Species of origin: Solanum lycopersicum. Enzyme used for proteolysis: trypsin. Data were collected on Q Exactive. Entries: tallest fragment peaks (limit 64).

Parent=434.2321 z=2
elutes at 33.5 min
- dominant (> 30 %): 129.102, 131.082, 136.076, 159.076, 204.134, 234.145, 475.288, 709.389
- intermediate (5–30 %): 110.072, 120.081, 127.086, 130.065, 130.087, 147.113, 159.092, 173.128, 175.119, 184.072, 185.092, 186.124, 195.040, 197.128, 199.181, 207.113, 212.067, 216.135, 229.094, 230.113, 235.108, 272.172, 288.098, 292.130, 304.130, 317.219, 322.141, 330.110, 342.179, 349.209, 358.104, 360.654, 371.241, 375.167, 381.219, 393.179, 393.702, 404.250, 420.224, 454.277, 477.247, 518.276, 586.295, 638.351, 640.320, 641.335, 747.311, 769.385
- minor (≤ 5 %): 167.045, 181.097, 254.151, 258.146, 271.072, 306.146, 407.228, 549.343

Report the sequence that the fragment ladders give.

In neutral form, the 2+ precursor at m/z 434.2321 has a mass of 866.450 Da.

y ions in order from the C-terminus, measured from water plus a proton (19.018):
y1 147.113: +128.095 = K
y2 204.134: +57.021 = G
y3 317.219: +113.085 = L/I
y4 404.250: +87.031 = S
y5 475.288: +71.038 = A
y6 638.351: +163.063 = Y
y7 709.389: +71.038 = A
MH+ - last y ion: 158.07 = perhaps A + S, or G + T (order unknown)

b ladder from the N-terminus, baseline proton = 1.007:
b2 159.076: +158.069 = perhaps A + S, or G + T (order unknown)
b3 230.113: +71.037 = A
b4 393.179: +163.066 = Y

Combined: {158.069}AYASLGK. These steps give only the mass of each gap. Any L could be I.

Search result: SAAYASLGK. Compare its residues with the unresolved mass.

- SA: calculated 158.069, observed 158.069
Whole peptide: calculated 866.450 Da, measured 866.450.

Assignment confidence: very high, 99%
Peak labels: y1-H2O 129.10, y1-NH3 130.09, a2 131.08, imm(Y) 136.08, y1 147.11, b2 159.08, y2-H2O 186.12, y2 204.13, internal-AY-CO 207.11, b3 230.11, internal-AY 235.11, internal-SLG 258.15, internal-YAS-H2O 304.13, internal-AAY 306.15, y3 317.22, internal-YAS 322.14, b4-H2O 375.17, b4 393.18, y4 404.25, y5 475.29, y6 638.35, y7 709.39